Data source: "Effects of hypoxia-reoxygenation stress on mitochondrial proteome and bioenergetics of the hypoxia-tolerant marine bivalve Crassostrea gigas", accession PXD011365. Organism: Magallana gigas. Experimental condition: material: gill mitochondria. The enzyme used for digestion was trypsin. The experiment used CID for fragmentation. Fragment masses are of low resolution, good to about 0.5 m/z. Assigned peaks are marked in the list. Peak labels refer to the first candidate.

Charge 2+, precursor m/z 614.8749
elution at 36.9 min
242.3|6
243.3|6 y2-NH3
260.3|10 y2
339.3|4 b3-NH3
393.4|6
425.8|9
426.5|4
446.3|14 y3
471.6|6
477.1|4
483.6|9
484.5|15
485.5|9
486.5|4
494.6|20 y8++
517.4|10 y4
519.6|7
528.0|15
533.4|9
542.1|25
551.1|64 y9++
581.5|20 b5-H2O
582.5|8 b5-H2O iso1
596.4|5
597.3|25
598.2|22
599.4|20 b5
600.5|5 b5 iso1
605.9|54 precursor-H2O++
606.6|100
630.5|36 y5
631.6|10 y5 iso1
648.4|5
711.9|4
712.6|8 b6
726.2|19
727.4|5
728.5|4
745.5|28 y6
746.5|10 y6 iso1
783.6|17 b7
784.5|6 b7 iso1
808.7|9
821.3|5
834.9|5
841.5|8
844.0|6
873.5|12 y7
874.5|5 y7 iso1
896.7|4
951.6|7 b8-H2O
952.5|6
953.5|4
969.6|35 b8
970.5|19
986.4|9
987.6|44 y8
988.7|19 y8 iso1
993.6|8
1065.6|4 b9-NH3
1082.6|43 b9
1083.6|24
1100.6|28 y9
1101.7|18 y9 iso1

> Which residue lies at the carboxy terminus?
Lysine (K).

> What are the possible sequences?
  KINKDIAWLK, confident

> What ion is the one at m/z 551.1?
m/z 551.1 = y9++; the last 9 residues (INKDIAWLK), charge 2+.